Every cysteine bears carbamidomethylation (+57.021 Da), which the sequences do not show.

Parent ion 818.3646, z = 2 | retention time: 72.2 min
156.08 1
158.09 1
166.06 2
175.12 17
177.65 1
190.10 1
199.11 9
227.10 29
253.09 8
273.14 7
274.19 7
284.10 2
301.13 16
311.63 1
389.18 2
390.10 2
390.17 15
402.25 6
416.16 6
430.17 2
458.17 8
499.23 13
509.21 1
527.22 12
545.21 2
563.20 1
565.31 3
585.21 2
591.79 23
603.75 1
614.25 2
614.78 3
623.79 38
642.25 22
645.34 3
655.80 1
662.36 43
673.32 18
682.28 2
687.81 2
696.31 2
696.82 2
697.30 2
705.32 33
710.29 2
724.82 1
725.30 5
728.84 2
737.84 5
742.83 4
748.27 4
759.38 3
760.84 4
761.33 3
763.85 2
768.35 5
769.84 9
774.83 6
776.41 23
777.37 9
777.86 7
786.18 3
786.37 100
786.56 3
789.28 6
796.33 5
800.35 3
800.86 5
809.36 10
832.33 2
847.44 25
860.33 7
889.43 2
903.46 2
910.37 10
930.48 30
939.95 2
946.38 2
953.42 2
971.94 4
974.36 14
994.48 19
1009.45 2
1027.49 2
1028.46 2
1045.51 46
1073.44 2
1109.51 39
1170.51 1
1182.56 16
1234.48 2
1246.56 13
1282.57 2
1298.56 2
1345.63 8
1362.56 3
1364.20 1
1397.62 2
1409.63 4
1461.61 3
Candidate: PEYHDM[Oxidation]ANPYQVR
Match confidence: 0.99
Error: -0.1 ppm | Intensity explained: 86% | Cleavages seen: 12 of 12 | Organism: Ramazzottius varieornatus | Measured neutral mass: 1634.715 Da | Order not fixed by the main ion series: none
Assigned peaks: {"y1": 175.12, "y2": 274.19, "y3": 402.25, "y4": 565.31, "y5": 662.36, "y6": 776.41, "y7": 847.44, "y8": 994.48, "y9": 1109.51, "y10": 1246.56, "y10^2": 623.79, "y11": 1409.63, "y11^2": 705.32, "y12^2": 769.84, "b2": 227.10, "b3": 390.17, "b4": 527.22, "b5": 642.25, "b6": 789.28, "b7": 860.33, "b8": 974.36, "b10": 1234.48, "b12": 1461.61, "y1-NH3": 158.09, "y5-NH3": 645.34, "y6-NH3": 759.38, "y8-CH4SO": 930.48, "y9-CH4SO": 1045.51, "y10-CH4SO": 1182.56, "y10-CH4SO^2": 591.79, "y10-H2O^2": 614.78, "y11-CH4SO": 1345.63, "y11-CH4SO^2": 673.32, "y11-H2O^2": 696.31, "y12-CH4SO^2": 737.84, "y12-H2O^2": 760.84, "y12-NH3^2": 761.33, "b4-H2O": 509.21, "b7-CH4SO": 796.33, "b8-CH4SO": 910.37, "b12-CH4SO": 1397.62, "a2": 199.11, "a4": 499.23, "a5": 614.25, "a7": 832.33, "precursor-CH4SO^2": 786.37, "precursor-H2O^2": 809.36, "int(HD)": 253.09, "int(YH-CO)": 273.14, "int(YH)": 301.13, "int(PYQ)": 389.18, "int(YHD)": 416.16, "int(EYH)": 430.17, "int(YHDM[Oxidation])": 563.20, "y11-H2O^2+i": 696.82}

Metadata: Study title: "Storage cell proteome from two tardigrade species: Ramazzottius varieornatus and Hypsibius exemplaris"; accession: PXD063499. Species listed for the study: Ramazzottius varieornatus and Hypsibius exemplaris. Sample conditions: material: storage cells; treatment: starved 48 h. Cleavage enzyme: trypsin. The instrument in this experiment was Orbitrap Exploris 480; ions were fragmented by HCD.